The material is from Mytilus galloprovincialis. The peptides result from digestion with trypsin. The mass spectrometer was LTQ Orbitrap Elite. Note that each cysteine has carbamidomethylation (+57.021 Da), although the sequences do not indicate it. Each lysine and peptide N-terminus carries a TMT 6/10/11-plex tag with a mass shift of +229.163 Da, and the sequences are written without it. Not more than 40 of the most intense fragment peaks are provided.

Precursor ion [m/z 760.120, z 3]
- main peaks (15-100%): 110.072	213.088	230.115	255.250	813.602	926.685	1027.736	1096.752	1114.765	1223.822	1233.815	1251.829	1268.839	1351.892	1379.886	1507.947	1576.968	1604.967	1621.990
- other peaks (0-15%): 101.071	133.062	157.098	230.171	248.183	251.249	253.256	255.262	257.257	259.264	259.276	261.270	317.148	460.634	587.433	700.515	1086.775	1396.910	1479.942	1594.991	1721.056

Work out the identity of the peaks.
y1 +N at 133.062; y2 +P at 230.115; y3 +S at 317.148; b1 +K at 587.433; b2 +L at 700.515; b3 +I at 813.602; b4 +L at 926.685; b5 +T at 1027.736; b6 +S at 1114.765; b7 +H at 1251.829; b8 +Q at 1379.886; b9 +Q at 1507.947; b10 +N at 1621.990; b11 +V at 1721.056; y2-NH3 at 213.088; b6-H2O at 1096.752; b7-H2O at 1233.815; b10-NH3 at 1604.967; a6 at 1086.775; a8 at 1351.892; a9 at 1479.942; Q immonium at 101.071; H immonium at 110.072; whole tag at 230.171

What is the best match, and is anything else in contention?
KLILTSHQQNVQLSPN (confidence 0.99)

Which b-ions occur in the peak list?
b1, b2, b3, b4, b5, b6, b7, b8, b9, b10 and b11.

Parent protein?
VWFD domain-containing protein (MGAL_10B092382A, A0A8B6HNF8), residues 2645 to 2660; the same sequence is also encoded elsewhere (other genes: 3).